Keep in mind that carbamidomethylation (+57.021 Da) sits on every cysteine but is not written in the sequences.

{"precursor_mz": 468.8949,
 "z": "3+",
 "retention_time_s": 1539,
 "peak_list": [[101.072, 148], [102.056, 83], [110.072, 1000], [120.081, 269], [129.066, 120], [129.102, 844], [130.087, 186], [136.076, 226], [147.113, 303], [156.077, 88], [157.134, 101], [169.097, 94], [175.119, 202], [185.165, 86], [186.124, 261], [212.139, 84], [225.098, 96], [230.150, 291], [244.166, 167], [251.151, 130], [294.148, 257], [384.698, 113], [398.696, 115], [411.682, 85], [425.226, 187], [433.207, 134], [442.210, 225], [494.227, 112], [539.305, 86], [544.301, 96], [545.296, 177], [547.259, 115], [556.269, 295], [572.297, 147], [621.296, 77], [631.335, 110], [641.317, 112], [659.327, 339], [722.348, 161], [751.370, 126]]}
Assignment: RPGNFSHSLDM[Oxidation]K
Certainty: confident
Modifications: oxidation on M11 | Chemical formula: C59H93N19O19S | Theoretical neutral mass: 1403.6616 Da | Precursor mass error: +0.9 ppm | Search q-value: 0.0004 | Species: Homo sapiens | Order not fixed by the main ion series: R1-N4, L9-D10
Ions assigned: H immonium 110.072, F immonium 120.081, y1-H2O 129.102, y1-NH3 130.087, y1 147.113, SH internal 225.098, y2-CH4SO 230.150, y2 294.148, b7++ 398.696, b4 425.226, b8-H2O++ 433.207, b8++ 442.210, a5 544.301, y5-CH4SO 545.296, b10-H2O++ 547.259, b10++ 556.269, b5 572.297, a6 631.335, b6-H2O 641.317, b6 659.327

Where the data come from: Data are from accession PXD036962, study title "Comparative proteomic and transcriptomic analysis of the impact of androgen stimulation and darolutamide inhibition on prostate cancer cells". The material is from Homo sapiens. Recorded for this sample: strain: VCaP; material: prostate cancer cell line. The protease here was trypsin. Acquired on Q Exactive Plus with HCD.